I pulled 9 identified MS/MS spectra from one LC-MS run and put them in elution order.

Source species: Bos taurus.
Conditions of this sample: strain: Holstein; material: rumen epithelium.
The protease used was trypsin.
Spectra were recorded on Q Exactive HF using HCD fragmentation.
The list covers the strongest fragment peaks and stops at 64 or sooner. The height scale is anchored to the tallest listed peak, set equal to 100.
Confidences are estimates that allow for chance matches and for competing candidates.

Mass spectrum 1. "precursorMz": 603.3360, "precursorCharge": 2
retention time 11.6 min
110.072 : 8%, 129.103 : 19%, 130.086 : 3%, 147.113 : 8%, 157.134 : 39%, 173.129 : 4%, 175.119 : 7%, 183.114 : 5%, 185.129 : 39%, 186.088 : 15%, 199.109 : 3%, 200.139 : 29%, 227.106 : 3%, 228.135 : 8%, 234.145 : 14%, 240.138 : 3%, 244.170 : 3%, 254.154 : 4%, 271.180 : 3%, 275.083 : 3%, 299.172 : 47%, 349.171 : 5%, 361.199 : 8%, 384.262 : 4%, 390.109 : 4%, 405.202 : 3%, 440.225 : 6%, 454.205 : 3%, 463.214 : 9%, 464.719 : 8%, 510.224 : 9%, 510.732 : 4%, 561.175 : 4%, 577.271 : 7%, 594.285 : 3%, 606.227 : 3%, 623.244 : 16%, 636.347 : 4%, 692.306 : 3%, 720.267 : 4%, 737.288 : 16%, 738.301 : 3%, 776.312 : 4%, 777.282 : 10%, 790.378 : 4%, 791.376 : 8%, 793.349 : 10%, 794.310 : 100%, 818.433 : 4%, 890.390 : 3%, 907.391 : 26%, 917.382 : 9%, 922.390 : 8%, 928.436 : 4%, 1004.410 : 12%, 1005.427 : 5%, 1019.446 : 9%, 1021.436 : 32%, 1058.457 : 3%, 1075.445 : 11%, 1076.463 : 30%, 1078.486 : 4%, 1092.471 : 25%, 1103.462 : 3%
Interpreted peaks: 147.113 y1 +K; 440.225 b4; 636.347 b6 +PV; 129.103 y1-18; 130.086 y1-17; 200.139 y2-18
Suggested sequence: RAPDPVPSPAAK, fairly confident
Molecular formula: C53H88N16O16 | Error: +0.9 ppm | Bonds covered: 3 of 11 | Source protein: Crystallin beta-gamma domain containing 1 (CRYBG1, A0A3Q1MCW7) | Precursor neutral mass: 1204.657 Da | Stretches of unproven order: R1-D4, P5-V6, P7-A11
Another precursor seems to contribute: IANLGNC(cam)NDSK (2+), giving 185.129 b2; 234.145 y2; 299.172 b3; 349.171 y3; 463.214 y4; 623.244 y5; 737.288 y6; 794.310 y7; 907.391 y8; 1021.436 y9; 1092.471 y10

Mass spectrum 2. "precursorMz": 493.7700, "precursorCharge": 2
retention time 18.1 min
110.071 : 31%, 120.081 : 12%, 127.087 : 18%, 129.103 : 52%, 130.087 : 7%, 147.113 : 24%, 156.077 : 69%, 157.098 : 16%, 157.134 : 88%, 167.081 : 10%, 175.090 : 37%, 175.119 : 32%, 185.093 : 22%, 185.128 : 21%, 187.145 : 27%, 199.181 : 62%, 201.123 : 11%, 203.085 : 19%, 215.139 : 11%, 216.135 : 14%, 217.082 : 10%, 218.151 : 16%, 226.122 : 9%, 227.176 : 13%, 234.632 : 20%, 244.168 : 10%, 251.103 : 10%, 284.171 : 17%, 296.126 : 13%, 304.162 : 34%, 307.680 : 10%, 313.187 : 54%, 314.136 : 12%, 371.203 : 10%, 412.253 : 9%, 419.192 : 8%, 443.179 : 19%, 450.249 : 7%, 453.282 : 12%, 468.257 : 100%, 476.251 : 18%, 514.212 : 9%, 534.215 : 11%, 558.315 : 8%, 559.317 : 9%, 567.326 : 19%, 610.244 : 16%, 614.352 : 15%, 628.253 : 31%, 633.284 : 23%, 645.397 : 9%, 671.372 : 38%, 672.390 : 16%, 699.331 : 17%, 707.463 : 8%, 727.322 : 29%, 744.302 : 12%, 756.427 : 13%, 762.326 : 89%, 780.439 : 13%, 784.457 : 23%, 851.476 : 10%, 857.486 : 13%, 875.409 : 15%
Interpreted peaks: 147.113 y1 +K; 244.168 y2 +P; 614.352 y6; 307.680 y6^2; 671.372 y7 +G; 784.457 y8 +L; 203.085 b2 +AM; 129.103 y1-18; 130.087 y1-17; 175.090 a2
Suggested sequence: AMLGPATTPK, fairly confident
Molecular formula: C43H75N11O13S | Error: -1.2 ppm | Bonds covered: 5 of 9 | Source protein: Chromosome 23 C6orf132 homolog (C23H6orf132, A0A3Q1LLX1) | Precursor neutral mass: 985.525 Da | Stretches of unproven order: A1-M2, P5-T8

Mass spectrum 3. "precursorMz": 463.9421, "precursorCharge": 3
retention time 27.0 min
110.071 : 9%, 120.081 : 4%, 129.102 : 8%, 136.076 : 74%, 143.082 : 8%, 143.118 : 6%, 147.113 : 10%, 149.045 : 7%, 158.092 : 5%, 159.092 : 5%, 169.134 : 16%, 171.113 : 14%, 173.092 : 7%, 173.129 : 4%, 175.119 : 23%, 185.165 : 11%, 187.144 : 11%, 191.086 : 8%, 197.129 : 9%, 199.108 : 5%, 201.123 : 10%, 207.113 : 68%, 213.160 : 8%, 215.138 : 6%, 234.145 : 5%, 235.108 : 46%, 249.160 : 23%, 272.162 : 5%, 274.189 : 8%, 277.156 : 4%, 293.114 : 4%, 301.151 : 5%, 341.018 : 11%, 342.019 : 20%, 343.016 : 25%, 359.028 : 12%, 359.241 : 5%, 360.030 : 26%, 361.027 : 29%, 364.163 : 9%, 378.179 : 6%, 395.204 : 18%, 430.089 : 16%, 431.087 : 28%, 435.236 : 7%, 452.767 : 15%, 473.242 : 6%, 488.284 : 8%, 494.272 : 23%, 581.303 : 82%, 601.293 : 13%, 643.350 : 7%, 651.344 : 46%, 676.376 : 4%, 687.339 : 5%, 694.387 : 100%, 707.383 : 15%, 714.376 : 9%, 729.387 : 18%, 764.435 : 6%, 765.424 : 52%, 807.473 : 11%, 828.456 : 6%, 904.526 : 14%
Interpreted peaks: 147.113 y1 +K; 807.473 y7; 904.526 y8 +P; 452.767 y8^2; 215.138 b2 +IT; 129.102 y1-18; 197.129 b2-18; 187.144 a2; 110.071 Imm-H
Suggested sequence: ITAVTPPAHLIEK, fairly confident
Molecular formula: C64H108N16O18 | Error: +1.2 ppm | Bonds covered: 4 of 12 | Source protein: Laminin subunit alpha-2 (LAMA2, F1MMT2) | Precursor neutral mass: 1388.804 Da | Stretches of unproven order: I1-T2, A3-T5, P7-E12

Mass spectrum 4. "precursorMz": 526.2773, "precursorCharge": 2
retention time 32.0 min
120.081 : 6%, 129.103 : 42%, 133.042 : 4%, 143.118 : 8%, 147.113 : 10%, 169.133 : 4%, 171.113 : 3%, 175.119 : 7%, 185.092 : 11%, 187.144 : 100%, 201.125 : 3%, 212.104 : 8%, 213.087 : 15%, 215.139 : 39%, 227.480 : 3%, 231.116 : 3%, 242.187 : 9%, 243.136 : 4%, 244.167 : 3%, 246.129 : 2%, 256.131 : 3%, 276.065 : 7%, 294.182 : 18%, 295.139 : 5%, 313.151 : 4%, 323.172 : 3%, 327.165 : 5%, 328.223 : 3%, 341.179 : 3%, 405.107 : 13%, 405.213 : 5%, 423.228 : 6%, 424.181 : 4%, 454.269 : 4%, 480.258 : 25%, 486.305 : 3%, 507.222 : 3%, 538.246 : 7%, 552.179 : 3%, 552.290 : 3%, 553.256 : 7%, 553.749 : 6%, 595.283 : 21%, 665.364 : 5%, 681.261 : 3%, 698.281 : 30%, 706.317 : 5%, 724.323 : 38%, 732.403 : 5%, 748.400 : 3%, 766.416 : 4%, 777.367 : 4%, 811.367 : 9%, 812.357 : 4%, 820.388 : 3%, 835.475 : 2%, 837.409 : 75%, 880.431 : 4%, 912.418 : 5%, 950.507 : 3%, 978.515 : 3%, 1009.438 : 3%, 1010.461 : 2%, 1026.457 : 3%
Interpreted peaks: 175.119 y1 +R; 423.228 y3 +TF; 480.258 y4 +G; 595.283 y5 +D; 724.323 y6 +E; 837.409 y7 +L; 950.507 y8 +L; 215.139 b2 +TL; 328.223 b3 +L; 706.317 y6-18; 820.388 y7-17; 187.144 a2; 120.081 Imm-F
Suggested sequence: TLLEDGTFR, confident
Molecular formula: C46H74N12O16 | Error: +5.2 ppm | Bonds covered: 7 of 8 | Source protein: NmrA-like family domain-containing protein 1 (NMRAL1, Q0VCN1) | Precursor neutral mass: 1050.540 Da | Stretches of unproven order: T7-F8

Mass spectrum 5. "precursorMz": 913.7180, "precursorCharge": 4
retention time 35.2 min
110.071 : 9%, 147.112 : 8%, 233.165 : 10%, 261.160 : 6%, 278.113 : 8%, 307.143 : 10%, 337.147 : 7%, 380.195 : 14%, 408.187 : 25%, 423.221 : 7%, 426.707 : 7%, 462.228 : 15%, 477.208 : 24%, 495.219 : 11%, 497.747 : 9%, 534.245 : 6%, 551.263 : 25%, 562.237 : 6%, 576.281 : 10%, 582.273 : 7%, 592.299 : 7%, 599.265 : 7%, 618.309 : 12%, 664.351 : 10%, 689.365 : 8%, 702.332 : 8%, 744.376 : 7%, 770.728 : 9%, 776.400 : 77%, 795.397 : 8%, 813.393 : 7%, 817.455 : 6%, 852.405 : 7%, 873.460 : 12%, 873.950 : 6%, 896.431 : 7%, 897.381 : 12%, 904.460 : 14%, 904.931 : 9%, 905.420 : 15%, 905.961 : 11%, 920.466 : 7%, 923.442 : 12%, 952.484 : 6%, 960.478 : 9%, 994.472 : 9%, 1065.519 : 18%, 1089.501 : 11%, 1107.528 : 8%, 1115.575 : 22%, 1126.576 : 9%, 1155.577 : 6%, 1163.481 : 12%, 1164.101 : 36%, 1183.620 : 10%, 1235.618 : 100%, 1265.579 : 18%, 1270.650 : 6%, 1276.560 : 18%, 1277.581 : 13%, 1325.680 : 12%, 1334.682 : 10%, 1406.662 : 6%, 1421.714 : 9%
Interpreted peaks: 147.112 y1 +K; 689.365 y6; 817.455 y7 +K; 1126.576 y10 +PPD; 592.299 y11^2 +G; 1270.650 y12 +S; 873.460 y17^2; 952.484 y19^2 +SA; 1115.575 y23^2; 1164.101 y24^2 +P; 776.400 y24^3; 261.160 b2 +IF; 1183.620 b12; 1325.680 b14 +AA; 1155.577 y24-17^2; 233.165 a2; 599.265 int. PPESST; 110.071 Imm-H
Suggested sequence: IFPPESSTPVGAAAPPSAASAPAAVHSGPPDKPLSNMK, fairly confident
Molecular formula: C162H255N43O51S | Error: +0.7 ppm | Bonds covered: 12 of 37 | Source protein: Poly [ADP-ribose] polymerase 1 (PARP1, P18493) | Precursor neutral mass: 3650.843 Da | Stretches of unproven order: I1-F2, P3-A12, P16-A19, S20-A21, P22-H26, P29-D31, P33-M37
Another precursor seems to contribute: YNFHGTAEQDLPFC(cam)K (2+), giving 278.113 b2; 307.143 y2; 551.263 y4; 664.351 y5; 1163.481 b10; 1265.579 y11; 1276.560 b11

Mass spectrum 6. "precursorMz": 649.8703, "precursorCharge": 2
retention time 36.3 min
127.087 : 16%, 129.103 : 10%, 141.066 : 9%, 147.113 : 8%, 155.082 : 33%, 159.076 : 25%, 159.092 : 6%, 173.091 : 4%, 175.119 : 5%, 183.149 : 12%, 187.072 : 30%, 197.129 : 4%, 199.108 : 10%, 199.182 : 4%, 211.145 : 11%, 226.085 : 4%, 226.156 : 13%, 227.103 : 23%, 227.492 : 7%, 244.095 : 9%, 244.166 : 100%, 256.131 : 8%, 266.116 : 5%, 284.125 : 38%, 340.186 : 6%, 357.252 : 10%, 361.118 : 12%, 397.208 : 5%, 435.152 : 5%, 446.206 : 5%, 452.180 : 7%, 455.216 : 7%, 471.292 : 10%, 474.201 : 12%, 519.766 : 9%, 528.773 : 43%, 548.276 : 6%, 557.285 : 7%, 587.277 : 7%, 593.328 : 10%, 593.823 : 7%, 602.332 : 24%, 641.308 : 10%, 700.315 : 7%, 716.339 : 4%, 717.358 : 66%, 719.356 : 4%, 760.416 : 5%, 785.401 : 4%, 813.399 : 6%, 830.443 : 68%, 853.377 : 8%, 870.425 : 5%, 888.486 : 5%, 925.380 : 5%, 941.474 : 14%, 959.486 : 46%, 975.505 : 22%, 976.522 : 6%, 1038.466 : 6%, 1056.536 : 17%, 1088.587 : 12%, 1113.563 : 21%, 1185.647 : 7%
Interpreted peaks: 175.119 y1 +R; 760.416 y6; 888.486 y7 +Q; 975.505 y8 +S; 1088.587 y9 +L; 1185.647 y10 +P; 593.328 y10^2; 211.145 b2 +IP; 183.149 a2
Suggested sequence: IPLSQEEITLR, fairly confident
Molecular formula: C57H99N15O19 | Error: +1.4 ppm | Bonds covered: 6 of 10 | Source protein: Methylcrotonoyl-CoA carboxylase subunit alpha, mitochondrial (MCCC1, E1BGC1) | Precursor neutral mass: 1297.726 Da | Stretches of unproven order: E6-L10
Another precursor seems to contribute: GEGPELDMNLPK (2+), giving 147.113 y1; 187.072 b2; 244.095 b3; 244.166 y2; 357.252 y3; 471.292 y4; 602.332 y5; 717.358 y6; 830.443 y7; 959.486 y8; 1056.536 y9; 1113.563 y10

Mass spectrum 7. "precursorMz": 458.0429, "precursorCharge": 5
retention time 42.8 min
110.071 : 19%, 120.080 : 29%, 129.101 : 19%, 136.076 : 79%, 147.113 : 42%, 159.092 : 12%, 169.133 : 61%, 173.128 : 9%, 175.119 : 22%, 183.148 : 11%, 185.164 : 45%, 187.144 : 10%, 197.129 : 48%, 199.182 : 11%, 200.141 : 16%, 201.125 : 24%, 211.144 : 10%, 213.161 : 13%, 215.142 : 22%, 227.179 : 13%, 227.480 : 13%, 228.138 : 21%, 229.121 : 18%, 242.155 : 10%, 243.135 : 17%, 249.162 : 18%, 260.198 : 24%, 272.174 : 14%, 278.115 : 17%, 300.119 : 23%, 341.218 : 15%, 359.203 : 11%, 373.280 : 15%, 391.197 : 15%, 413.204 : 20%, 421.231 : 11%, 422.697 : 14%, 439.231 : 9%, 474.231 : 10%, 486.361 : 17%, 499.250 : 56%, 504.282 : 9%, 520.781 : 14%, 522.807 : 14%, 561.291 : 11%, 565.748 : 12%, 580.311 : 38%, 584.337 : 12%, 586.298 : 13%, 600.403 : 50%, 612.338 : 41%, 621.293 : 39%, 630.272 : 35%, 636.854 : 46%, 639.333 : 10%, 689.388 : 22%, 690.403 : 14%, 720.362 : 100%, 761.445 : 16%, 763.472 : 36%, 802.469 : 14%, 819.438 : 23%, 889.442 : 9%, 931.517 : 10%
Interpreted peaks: 147.113 y1 +K; 421.231 y3 +HH; 690.403 y6 +AVV; 761.445 y7 +A; 439.231 b4; 586.298 b5 +F; 129.101 y1-18; 110.071 Imm-H; 120.080 Imm-F
Suggested sequence: HSITFLC(cam)GDGGPLAVAAVVHHK, fairly confident
Molecular formula: C102H160N30O28S | Error: +1.8 ppm | Bonds covered: 6 of 21 | Source protein: Glutathione S-transferase LANCL1 (LANCL1, F1MVX2) | Precursor neutral mass: 2285.178 Da | Stretches of unproven order: H1-T4, L6-V15, A17-V19
Another precursor seems to contribute: KAPSDLYNIILK (3+), giving 200.141 b2; 260.198 y2; 373.280 y3; 499.250 b5; 612.338 b6; 763.472 y6; 889.442 b8

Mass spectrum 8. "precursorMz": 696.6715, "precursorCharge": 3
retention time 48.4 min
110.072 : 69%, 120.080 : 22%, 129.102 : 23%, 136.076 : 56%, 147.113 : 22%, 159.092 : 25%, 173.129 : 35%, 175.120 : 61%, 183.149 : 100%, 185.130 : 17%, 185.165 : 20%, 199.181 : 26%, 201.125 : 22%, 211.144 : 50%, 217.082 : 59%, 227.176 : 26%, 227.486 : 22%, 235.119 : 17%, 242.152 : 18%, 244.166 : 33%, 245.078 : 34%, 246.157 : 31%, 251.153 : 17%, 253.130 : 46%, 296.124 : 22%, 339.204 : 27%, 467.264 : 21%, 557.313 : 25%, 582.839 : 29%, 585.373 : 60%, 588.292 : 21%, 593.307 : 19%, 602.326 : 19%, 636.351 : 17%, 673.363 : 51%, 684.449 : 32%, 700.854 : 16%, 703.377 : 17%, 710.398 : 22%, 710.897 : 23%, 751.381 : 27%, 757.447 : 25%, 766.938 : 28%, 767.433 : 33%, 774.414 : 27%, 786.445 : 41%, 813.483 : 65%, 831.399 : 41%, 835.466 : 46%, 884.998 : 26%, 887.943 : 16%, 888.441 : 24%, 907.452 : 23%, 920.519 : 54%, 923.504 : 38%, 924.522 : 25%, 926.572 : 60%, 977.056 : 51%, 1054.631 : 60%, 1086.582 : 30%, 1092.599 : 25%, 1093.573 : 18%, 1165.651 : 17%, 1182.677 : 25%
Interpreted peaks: 175.120 y1 +R; 602.326 y5; 673.363 y6 +A; 786.445 y7 +L; 923.504 y8 +H; 1086.582 y9 +Y; 700.854 y12^2 +AGW; 751.381 y13^2 +T; 831.399 y14^2 +C(cam); 887.943 y15^2 +L; 217.082 b2 +ES; 296.124 b3-18; 110.072 Imm-H; 136.076 Imm-Y; 159.092 Imm-W; 888.441 y15^2 iso1
Suggested sequence: ESPLC(cam)TAGWYHLAEAQVR, confident
Molecular formula: C92H138N26O28S | Error: +1.5 ppm | Bonds covered: 11 of 17 | Source protein: Superkiller complex protein 3 (SKIC3, A0A3Q1M8Y4) | Precursor neutral mass: 2086.993 Da | Stretches of unproven order: E1-S2, A7-W9, E14-V17

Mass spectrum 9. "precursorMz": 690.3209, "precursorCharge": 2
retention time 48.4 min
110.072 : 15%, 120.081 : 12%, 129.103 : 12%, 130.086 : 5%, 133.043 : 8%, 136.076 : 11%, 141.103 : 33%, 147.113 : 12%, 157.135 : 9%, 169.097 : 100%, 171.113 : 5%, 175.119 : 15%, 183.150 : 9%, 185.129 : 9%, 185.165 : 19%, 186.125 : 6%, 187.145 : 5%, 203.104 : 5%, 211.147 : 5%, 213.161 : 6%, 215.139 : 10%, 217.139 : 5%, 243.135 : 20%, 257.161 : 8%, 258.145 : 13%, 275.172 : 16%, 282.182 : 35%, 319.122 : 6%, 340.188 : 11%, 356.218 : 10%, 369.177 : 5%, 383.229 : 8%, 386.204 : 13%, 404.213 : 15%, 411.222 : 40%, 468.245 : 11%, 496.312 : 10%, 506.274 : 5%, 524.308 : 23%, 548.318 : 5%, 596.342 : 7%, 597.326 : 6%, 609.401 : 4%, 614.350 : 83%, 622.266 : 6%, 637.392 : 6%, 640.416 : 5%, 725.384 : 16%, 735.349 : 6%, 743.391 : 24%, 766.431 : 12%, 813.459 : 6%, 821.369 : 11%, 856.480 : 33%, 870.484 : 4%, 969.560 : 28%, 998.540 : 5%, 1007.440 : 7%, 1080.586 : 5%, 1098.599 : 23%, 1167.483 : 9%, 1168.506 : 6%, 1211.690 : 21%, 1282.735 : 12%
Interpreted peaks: 147.113 y1 +K; 506.274 y4 +MLD; 821.369 y7 +AED; 1007.440 y8 +W; 1167.483 y9 +C(cam); 213.161 b2 +VI; 129.103 y1-18; 130.086 y1-17; 185.165 a2; 133.043 Imm-C(cam)
Suggested sequence: VIC(cam)WAEDMLDK, fairly confident
Molecular formula: C60H94N14O19S2 | Error: +0.8 ppm | Bonds covered: 5 of 10 | Source protein: Methylthioribose-1-phosphate isomerase (MRI1, Q2NL31) | Precursor neutral mass: 1378.627 Da | Stretches of unproven order: V1-I2, A5-D7, M8-D10